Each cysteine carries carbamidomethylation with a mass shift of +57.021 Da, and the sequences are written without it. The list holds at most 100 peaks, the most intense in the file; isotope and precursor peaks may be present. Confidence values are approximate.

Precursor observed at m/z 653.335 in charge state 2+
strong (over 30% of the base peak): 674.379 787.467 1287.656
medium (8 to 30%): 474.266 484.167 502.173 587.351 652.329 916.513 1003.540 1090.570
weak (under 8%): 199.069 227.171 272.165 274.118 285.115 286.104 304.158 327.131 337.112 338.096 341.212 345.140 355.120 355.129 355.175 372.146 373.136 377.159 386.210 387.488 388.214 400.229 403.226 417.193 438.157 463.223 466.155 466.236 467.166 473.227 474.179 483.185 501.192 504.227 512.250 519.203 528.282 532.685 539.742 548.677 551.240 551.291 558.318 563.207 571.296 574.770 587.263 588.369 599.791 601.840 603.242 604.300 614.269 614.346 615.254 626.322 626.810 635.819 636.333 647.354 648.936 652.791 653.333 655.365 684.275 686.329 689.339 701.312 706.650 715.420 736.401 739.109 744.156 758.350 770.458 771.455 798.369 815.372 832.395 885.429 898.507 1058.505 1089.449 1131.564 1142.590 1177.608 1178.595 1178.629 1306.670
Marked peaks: 304.158 is y2 +ER; 403.226 is y3 +V; 474.266 is y4 +A; 587.351 is y5 +L; 674.379 is y6 +S; 787.467 is y7 +I; 916.513 is y8 +E; 1003.540 is y9 +S; 1090.570 is y10 +S; 1177.608 is y11 +S; 519.203 is b5; 832.395 is b8 +ISL; 1131.564 is b11 +AVE; 386.210 is y3-NH3; 898.507 is y8-H2O; 199.069 is b2-NH3; 285.115 is b3-H2O; 286.104 is b3-NH3; 372.146 is b4-H2O; 373.136 is b4-NH3; 501.192 is b5-H2O; 502.173 is b5-NH3; 614.269 is b6-H2O; 615.254 is b6-NH3; 701.312 is b7-H2O; 815.372 is b8-NH3; 885.429 is b9-H2O; 653.333 is parent²⁺
Possible sequences:
1. QSSSEISLAVER (prob. 99%)
Mods: none | Chemical formula: C53H92N16O22 | Calculated mass: 1304.6572 Da | Intensity explained: 49% | Bonds covered: 11 of 11 | Protein: Protein PRRC2A (PRRC2A, P48634) | Measured neutral mass: 1304.655 Da | Order taken from the database: none

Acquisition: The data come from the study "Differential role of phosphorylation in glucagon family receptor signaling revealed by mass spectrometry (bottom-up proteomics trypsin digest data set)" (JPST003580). The sample was taken from Homo sapiens. Experimental condition: strain: FreeStyle 293-F; material: cells; treatment: biotinylated GCGR agonist; dose: 1 µM; time: 10 min. The digest was prepared with trypsin.